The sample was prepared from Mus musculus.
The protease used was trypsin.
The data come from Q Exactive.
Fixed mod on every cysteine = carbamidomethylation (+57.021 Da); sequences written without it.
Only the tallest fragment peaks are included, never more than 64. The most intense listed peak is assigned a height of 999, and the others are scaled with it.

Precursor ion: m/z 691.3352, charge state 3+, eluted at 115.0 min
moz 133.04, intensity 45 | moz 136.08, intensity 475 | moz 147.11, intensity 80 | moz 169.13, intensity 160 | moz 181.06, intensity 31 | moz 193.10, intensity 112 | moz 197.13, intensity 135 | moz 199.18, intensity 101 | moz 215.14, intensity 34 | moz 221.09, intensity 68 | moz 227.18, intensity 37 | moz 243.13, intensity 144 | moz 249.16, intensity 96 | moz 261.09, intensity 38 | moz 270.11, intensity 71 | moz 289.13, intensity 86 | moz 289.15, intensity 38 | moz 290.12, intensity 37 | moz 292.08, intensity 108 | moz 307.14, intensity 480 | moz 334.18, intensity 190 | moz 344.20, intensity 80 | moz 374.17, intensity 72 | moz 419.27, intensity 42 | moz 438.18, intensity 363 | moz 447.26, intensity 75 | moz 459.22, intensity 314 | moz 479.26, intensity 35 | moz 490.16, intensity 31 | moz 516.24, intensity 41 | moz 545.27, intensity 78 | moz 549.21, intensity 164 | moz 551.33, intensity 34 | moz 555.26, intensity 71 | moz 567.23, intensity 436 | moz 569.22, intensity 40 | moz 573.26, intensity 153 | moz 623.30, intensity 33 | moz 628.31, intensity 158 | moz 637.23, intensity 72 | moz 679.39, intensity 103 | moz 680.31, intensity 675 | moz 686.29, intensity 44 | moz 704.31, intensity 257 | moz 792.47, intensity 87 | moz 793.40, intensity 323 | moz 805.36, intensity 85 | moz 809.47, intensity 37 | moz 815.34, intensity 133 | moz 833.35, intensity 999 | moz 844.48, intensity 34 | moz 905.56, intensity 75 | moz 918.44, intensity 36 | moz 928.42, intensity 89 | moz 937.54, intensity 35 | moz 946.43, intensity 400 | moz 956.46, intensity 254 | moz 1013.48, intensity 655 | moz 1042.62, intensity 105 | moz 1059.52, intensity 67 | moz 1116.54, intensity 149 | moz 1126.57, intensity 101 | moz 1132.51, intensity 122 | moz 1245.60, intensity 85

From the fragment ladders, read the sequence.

Neutral mass 2070.984 Da (precursor m/z 691.3352, 3+).

In the y series, reading runs from the C-terminus and begins at water plus a proton (19.018):
y1 147.11: +128.09 = K
y2 307.14: +160.03 = C(+57.02)
y3 438.18: +131.04 = M
y4 567.23: +129.05 = E
y5 680.31: +113.08 = L/I
y6 793.40: +113.09 = L/I
y7 956.46: +163.06 = Y
y8 1013.48: +57.02 = G
y9 1126.57: +113.09 = L/I
Mass difference, last y ion to MH+: 945.42 = an unread stretch

With a proton (1.007) as the starting point, the b ladder from the N-terminus reads:
b2 197.13: +196.12 = a gap that fits P + V (order open)
b3 344.20: +147.07 = F
b4 459.22: +115.02 = D
b5 516.24: +57.02 = G
b6 573.26: +57.02 = G
b7 704.31: +131.05 = M
b8 833.35: +129.04 = E
b9 946.43: +113.08 = L/I
b10 1059.52: +113.09 = L/I
b11 1116.54: +57.02 = G

Sequence with mass gaps: {196.12}FDGGMELLGYLLEMCK. L stands for leucine or isoleucine, which have the same mass.

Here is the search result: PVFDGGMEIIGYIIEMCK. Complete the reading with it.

196.12 = PV (calculated 196.121)
The peptide's calculated mass is 2070.983 Da.

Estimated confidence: 99%
Assignments:
833.35: b8
680.31: y5
1013.48: y8
307.14: y2
136.08: immonium Y
567.23: y4
946.43: b9
438.18: y3
793.40: y6
459.22: b4
704.31: b7
956.46: y7
334.18: internal-IGY
549.21: y4-H2O
169.13: a2
573.26: b6
1116.54: b11
243.13: internal-EI
197.13: b2
815.34: b8-H2O
193.10: internal-GY-CO
292.08: internal-MC
199.18: internal-II-CO
1126.57: y9
928.42: b9-H2O
289.13: y2-H2O
805.36: a8
344.20: b3
147.11: y1
545.27: a6
447.26: internal-IIGY
374.17: internal-MEI
555.26: b6-H2O
221.09: internal-GY
1059.52: b10
133.04: immonium C(cam)
686.29: b7-H2O
516.24: b5
261.09: internal-ME
227.18: internal-II
290.12: y2-NH3
918.44: a9
215.14: internal-EI-CO